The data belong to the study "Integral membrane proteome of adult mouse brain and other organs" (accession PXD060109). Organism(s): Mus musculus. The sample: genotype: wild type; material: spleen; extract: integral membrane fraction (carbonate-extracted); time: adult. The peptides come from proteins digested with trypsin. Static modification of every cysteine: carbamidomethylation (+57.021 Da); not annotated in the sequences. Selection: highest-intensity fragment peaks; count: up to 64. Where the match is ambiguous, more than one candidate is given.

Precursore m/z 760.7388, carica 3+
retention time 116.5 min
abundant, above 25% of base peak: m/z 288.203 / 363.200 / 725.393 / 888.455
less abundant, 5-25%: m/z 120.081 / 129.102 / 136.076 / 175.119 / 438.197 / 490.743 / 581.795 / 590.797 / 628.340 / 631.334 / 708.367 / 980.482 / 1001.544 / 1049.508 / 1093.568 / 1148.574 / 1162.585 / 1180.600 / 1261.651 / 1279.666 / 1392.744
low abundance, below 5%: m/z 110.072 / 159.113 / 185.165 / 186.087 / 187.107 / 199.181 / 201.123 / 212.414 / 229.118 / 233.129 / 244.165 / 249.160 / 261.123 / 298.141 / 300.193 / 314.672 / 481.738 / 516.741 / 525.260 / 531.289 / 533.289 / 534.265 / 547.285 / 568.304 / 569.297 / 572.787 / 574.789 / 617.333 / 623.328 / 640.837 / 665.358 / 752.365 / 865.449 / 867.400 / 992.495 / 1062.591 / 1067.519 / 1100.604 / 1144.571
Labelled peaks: y1 (175.119) | y2 (288.203) | y4 (531.289) | y5 (628.340) | y5^2 (314.672) | y6 (725.393) | y6^2 (363.200) | y7 (888.455) | y8 (1001.544) | y9 (1100.604) | b7 (752.365) | b8 (865.449) | b9 (980.482) | b9^2 (490.743) | b10 (1093.568) | b10^2 (547.285) | b11 (1180.600) | b11^2 (590.797) | b12 (1279.666) | b13 (1392.744) | b9-H2O^2 (481.738) | b11-H2O (1162.585) | b11-H2O^2 (581.795) | b12-H2O (1261.651) | b12-H2O^2 (631.334) | SV-CO internal (159.113) | SV internal (187.107) | LS internal (201.123) | LD internal (229.118) | YP-CO internal (233.129) | YP internal (261.123) | LSV internal (300.193) | PPQD internal (438.197) | immonium H (110.072) | immonium Y (136.076)
Putative peptide: LGSQQHTLDLSVLYPPQDLR (99%)
Modifications: none
Molecular formula: C101H162N28O32
Error: +1.6 ppm
Intensity explained: 81%
Bonds covered: 12 of 19
Precursor neutral mass: 2279.195 Da
Residues the ladder does not order: L1-T7, Q17-D18